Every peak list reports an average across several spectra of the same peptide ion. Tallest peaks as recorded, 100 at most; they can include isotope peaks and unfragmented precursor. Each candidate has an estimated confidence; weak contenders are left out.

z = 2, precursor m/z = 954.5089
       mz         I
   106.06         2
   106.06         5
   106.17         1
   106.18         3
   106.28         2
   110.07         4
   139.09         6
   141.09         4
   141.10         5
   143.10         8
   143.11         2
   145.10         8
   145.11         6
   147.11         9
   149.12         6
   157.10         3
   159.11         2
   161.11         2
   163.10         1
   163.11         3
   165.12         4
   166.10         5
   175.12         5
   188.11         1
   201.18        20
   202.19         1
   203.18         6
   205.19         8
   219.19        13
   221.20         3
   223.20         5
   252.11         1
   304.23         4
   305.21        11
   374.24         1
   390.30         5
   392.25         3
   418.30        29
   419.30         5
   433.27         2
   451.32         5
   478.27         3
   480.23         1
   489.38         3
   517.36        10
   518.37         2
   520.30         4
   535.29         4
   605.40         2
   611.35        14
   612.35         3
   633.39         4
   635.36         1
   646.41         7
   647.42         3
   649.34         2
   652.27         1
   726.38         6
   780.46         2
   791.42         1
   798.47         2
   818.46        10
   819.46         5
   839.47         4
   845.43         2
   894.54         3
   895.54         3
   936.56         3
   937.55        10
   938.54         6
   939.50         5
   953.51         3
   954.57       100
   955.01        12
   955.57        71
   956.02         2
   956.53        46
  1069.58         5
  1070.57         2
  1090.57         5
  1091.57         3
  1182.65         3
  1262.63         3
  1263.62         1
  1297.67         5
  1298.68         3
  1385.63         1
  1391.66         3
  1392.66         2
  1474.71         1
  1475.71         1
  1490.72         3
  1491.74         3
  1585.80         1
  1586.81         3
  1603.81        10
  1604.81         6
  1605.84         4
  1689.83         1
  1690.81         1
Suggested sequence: [iTRAQ8plex]-LVEGDHNIDC[Carbamidomethyl]K[iTRAQ8plex] - 99%
Chemical formula: C67[13C]14H134N22[15N]2O26S
Protein match: Protein YjdM (yjdM, P0AFJ1)
Species: Escherichia coli
Order not fixed by the main ion series: G4-D5
Peak labels:
H immonium: 110.07
tag ion: 305.21
a1: 390.30
b1: 418.30
b1 13C: 419.30
y1: 451.32
b6^2: 478.27
int(DHNI): 480.23
a2: 489.38
b2: 517.36
b2 13C: 518.37
b7^2: 535.29
y2: 611.35
y2 13C: 612.35
b3: 646.41
b3 13C: 647.42
b9^2: 649.34
y3: 726.38
b5: 818.46
b5 13C: 819.46
y4: 839.47
b7: 1069.58
b7 13C: 1070.57
y6: 1090.57
y6 13C: 1091.57
b8: 1182.65
y8: 1262.63
y8 13C: 1263.62
b9: 1297.67
b9 13C: 1298.68
y9: 1391.66
y9 13C: 1392.66
y10: 1490.72
y10 13C: 1491.74

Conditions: Organism of origin: Escherichia coli. Fragmentation used: HCD.